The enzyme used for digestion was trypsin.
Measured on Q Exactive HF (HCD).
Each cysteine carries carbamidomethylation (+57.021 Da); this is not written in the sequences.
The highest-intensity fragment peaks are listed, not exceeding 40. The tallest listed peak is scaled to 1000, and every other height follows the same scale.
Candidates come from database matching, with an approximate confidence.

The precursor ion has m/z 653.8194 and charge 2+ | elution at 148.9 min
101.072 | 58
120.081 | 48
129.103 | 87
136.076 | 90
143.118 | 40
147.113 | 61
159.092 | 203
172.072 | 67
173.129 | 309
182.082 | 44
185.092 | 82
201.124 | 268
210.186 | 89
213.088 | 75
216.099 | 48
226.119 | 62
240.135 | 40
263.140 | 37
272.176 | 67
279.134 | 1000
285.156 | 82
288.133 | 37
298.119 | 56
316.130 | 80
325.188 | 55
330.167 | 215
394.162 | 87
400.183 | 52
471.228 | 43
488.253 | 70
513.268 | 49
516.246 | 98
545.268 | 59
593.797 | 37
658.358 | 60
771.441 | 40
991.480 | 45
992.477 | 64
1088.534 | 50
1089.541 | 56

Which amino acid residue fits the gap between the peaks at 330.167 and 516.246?
Gap: 186.079 | Match: tryptophan (W) | Residue mass: 186.079

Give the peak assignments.
182.082 -> y1; 279.134 -> y2; 394.162 -> y3; 201.124 -> b2; 330.167 -> b3; 516.246 -> b4; 173.129 -> a2; 488.253 -> a4; 172.072 -> int(GN); 185.092 -> int(DP-CO); 213.088 -> int(DP); 285.156 -> int(IGN); 288.133 -> int(EW-CO); 298.119 -> int(EW-H2O); 316.130 -> int(EW); 400.183 -> int(GNID); 136.076 -> immonium Y; 159.092 -> immonium W

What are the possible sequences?
SLEWIGNIDPY (prob. 99%)